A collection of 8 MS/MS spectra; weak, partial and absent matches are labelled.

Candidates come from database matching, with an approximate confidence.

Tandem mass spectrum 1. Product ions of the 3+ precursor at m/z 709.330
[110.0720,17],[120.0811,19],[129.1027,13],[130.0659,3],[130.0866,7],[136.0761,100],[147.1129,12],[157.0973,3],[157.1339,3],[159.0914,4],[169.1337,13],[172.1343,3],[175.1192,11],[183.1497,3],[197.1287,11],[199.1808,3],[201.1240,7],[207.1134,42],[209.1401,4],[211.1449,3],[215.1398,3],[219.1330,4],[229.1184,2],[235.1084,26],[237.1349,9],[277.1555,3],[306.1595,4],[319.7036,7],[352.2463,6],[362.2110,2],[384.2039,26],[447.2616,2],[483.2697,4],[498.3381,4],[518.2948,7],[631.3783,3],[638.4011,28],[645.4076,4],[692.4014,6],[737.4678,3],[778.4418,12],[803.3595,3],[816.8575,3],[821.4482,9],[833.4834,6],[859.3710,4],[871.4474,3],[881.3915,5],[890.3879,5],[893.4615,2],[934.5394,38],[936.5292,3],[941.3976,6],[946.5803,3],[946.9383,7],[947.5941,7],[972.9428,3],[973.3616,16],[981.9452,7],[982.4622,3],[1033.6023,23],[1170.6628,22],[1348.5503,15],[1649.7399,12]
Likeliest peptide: YALEGNATDLFDFIASNVK and a calcium ion in place of two protons (+37.947 Da), position not fixed by the fragments (confidence 90%)
Measured neutral mass: 2124.968 Da
Peak annotations: 136.0761 is imm. Y, 207.1134 is a2+, 235.1084 is b2+, 120.0811 is imm. F, 973.3616 is b9+, 1348.5503 is b12+, 129.1027 is y1-H2O+, 147.1129 is y1+, 1649.7399 is y15+, 778.4418 is y7+, 518.2948 is y5+, 130.0866 is y1-NH3+, 981.9452 is y18++, 881.3915 is y16-NH3++, 972.9428 is y18-H2O++, 816.8575 is y15-NH3++, 631.3783 is y6+, 803.3595 is b8-NH3+, 447.2616 is y4+, 893.4615 is y8+

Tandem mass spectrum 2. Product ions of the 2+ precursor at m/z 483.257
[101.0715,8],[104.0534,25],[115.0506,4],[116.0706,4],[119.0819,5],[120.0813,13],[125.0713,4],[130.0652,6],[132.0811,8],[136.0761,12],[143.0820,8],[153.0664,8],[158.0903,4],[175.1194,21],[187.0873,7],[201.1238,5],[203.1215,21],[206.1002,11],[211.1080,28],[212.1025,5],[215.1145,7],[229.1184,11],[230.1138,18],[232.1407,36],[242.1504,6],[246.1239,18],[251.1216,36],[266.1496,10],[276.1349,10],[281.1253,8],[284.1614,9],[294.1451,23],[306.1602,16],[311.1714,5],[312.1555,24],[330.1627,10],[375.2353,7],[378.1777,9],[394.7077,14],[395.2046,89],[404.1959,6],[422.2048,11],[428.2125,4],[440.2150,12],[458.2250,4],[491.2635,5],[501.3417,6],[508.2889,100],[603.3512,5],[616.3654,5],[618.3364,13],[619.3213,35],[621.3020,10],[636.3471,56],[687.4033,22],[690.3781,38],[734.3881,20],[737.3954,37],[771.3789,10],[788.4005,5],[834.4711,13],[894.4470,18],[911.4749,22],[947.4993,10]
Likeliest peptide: [Formyl]-LSTQLYGR (confidence 90%)
Molecular formula: C42H68N12O14
Intensity explained: 52%
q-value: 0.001
Measured neutral mass: 964.499 Da
Peak annotations: 508.2889 is y4+, 395.2046 is y3+, 636.3471 is y5+, 737.3954 is y6+, 232.1407 is y2+, 619.3213 is y5-NH3+, 211.1080 is b2-H2O+, 312.1555 is b3-H2O+, 175.1194 is y1+, 230.1138 is int. TQ, 136.0761 is imm. Y, 440.2150 is b4-H2O+, 229.1184 is b2+, 330.1627 is b3+, 378.1777 is y3-NH3+, 101.0715 is imm. Q, 215.1145 is y2-NH3+, 242.1504 is int. QL, 212.1025 is int. TQ-H2O, 201.1238 is a2+, 491.2635 is y4-NH3+, 158.0903 is y1-NH3+, 458.2250 is b4+

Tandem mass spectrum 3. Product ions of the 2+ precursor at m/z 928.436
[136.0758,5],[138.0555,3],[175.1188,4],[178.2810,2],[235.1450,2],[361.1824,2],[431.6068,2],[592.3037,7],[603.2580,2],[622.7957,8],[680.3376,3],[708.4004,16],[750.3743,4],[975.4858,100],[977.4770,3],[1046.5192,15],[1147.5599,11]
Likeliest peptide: ASGFGNSSTAPQASGTSATR as its M+1 isotope (confidence 90%)
Molecular formula: C74H119N25O31
Intensity explained: 76%
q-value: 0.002
Measured neutral mass: 1854.857 Da (M+1 peak)
Peak annotations: 975.4858 is y10+, 1046.5192 is y11+, 1147.5599 is y12+, 592.3037 is y6+, 750.3743 is y8+, 175.1188 is y1+, 603.2580 is b7-H2O+

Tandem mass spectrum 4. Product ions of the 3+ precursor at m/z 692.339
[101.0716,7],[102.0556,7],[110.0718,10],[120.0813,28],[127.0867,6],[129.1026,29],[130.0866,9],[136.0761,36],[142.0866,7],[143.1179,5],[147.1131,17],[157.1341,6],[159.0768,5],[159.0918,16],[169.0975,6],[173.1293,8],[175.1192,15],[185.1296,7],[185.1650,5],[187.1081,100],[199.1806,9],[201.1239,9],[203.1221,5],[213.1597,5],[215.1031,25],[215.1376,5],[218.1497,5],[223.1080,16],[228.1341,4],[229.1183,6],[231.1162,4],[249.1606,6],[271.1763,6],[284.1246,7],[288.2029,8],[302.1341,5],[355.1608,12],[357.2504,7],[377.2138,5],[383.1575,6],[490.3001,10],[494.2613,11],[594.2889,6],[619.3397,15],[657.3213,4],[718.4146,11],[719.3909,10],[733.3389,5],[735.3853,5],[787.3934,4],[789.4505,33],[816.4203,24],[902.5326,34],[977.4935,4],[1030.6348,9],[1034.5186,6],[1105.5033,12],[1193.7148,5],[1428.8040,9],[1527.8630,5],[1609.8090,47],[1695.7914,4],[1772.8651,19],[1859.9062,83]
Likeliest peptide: DVSYGDDEYKLAVELTTR as its M+1 isotope (confidence 99%)
Molecular formula: C90H140N22O34
Intensity explained: 59%
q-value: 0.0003
Measured neutral mass: 2073.995 Da (M+1 peak)
Peak annotations: 187.1081 is a2+, 1859.9062 is y16+, 1609.8090 is y14+, 136.0761 is imm. Y, 902.5326 is y8+, 789.4505 is y7+, 215.1031 is b2+, 1772.8651 is y15+, 175.1192 is y1+, 619.3397 is y5+, 718.4146 is y6+, 719.3909 is y12++, 490.3001 is y4+, 1030.6348 is y9+, 201.1239 is int. VE-CO, 102.0556 is imm. E, 284.1246 is b3-H2O+, 185.1296 is int. LA, 229.1183 is int. VE, 157.1341 is int. LA-CO, 215.1376 is int. LT, 302.1341 is b3+, 377.2138 is y3+

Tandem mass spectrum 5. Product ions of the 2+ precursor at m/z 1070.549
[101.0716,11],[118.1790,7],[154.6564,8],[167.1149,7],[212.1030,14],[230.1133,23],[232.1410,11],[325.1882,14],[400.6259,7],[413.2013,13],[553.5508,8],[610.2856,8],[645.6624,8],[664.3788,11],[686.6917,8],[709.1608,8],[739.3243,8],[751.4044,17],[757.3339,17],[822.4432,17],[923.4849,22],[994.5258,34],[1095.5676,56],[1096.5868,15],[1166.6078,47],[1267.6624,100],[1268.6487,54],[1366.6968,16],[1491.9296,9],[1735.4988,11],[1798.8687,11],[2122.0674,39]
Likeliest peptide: QTLSSQEVTATATASYLK[Formyl]GR (confidence 80%); alternatively QTLSSQEVTATATAS[Formyl]YLKGR (confidence 10%)
Too few site-determining ions to place the modification firmly.
Measured neutral mass: 2139.083 Da
Peak annotations for the first candidate: 1267.6624 is y12+, 1095.5676 is y10+, 1166.6078 is y11+, 994.5258 is y9+, 230.1133 is b2+, 923.4849 is y8+, 757.3339 is b7-NH3+, 751.4044 is y6+, 822.4432 is y7+, 212.1030 is b2-H2O+, 325.1882 is b3-H2O+, 413.2013 is b4-NH3+, 101.0716 is a1+, 232.1410 is y2+, 664.3788 is y5+

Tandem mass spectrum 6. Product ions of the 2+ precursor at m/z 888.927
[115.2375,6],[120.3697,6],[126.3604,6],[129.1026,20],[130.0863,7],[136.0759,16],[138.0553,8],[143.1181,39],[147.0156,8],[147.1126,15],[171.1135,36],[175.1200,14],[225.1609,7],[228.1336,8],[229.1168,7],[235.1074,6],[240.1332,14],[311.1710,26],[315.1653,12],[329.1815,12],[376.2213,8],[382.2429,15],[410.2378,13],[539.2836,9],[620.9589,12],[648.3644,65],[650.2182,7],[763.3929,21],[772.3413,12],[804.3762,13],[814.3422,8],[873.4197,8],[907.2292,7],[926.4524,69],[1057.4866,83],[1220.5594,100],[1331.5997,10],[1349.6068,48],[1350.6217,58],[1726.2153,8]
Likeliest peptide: GLGTVEYMYDK[Carbamidomethyl]STQK (confidence 70%)
Measured neutral mass: 1775.839 Da
Peak annotations: 1220.5594 is y9+, 1057.4866 is y8+, 926.4524 is y7+, 648.3644 is y5+, 1350.6217 is y10+ M+1, 1349.6068 is y10+, 143.1181 is a2+, 171.1135 is b2+, 311.1710 is b4-H2O+, 763.3929 is y6+, 129.1026 is y1-H2O+, 136.0759 is imm. Y, 147.1126 is y1+, 410.2378 is b5-H2O+, 329.1815 is b4+, 1331.5997 is y10-H2O+, 539.2836 is b6-H2O+, 376.2213 is y3+, 228.1336 is b3+, 130.0863 is y1-NH3+, 229.1168 is int. VE

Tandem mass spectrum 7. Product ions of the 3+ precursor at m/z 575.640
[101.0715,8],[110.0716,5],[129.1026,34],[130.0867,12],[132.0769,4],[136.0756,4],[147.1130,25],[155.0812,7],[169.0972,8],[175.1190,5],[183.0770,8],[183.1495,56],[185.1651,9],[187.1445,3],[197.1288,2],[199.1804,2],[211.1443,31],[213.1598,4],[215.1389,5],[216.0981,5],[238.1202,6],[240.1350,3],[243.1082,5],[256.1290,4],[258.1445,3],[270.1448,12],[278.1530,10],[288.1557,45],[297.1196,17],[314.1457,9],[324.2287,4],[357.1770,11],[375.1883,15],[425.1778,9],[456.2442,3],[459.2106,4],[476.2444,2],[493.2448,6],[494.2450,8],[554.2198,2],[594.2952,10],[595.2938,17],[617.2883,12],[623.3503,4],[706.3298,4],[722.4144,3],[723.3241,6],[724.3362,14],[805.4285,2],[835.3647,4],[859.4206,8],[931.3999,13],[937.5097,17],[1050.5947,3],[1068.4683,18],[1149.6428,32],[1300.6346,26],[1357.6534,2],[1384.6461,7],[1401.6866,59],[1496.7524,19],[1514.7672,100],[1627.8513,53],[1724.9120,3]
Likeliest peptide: PLLTGNNRPATNSGGQK (confidence 90%)
Molecular formula: C71H121N25O25
Intensity explained: 58%
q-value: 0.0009
Measured neutral mass: 1723.898 Da
Peak annotations: 1514.7672 is y15+, 1401.6866 is y14+, 183.1495 is a2+, 1627.8513 is y16+, 129.1026 is y1-H2O+, 211.1443 is b2+, 1300.6346 is y13+, 147.1130 is y1+, 1496.7524 is y15-H2O+, 270.1448 is int. PAT, 130.0867 is y1-NH3+, 101.0715 is imm. Q, 859.4206 is y9+, 169.0972 is int. PA, 1384.6461 is y14-NH3+, 215.1389 is int. LT, 243.1082 is int. GGQ, 216.0981 is int. TN, 324.2287 is b3+, 187.1445 is int. LT-CO, 258.1445 is y2-NH3+, 1724.9120 is parent+, 476.2444 is y5+, 197.1288 is int. LT-H2O, 805.4285 is y16-H2O++

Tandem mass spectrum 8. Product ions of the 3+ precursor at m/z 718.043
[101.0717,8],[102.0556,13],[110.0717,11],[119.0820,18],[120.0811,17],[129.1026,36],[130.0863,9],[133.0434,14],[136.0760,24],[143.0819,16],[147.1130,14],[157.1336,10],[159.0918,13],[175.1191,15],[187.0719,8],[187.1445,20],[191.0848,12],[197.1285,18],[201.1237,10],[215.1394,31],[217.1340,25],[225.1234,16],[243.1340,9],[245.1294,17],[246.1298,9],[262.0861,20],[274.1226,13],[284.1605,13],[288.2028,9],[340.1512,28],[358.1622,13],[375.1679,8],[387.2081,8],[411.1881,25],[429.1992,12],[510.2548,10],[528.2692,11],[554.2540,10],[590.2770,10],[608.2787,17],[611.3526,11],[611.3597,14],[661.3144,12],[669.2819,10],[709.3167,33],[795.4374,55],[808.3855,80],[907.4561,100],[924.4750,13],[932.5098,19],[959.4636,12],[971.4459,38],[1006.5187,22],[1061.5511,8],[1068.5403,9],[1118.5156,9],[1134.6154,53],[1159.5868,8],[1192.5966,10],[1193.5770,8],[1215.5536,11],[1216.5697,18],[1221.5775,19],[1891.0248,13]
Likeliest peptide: TC[Carbamidomethyl]LC[Propionamide]VLEKPIEPSPPEIR (confidence 35%)
Measured neutral mass: 2151.107 Da
Peak annotations: 907.4561 is y8-NH3+, 795.4374 is y7+, 1134.6154 is y10+, 411.1881 is int. EPSP, 262.0861 is b2+, 175.1191 is y1+, 133.0434 is imm. C(cam), 1891.0248 is y16+, 102.0556 is imm. E, 924.4750 is y8+, 611.3526 is y5+, 288.2028 is y2+, 387.2081 is int. LC[Propionamide]V, 375.1679 is b3+

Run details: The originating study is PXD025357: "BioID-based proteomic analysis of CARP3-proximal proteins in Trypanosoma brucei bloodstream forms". The analysed material came from Trypanosoma brucei. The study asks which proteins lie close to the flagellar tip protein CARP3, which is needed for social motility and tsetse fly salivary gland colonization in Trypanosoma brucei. Proteins were proteolysed with trypsin. The instrument was Q Exactive. Note that fragments of known charge are reported as if singly charged.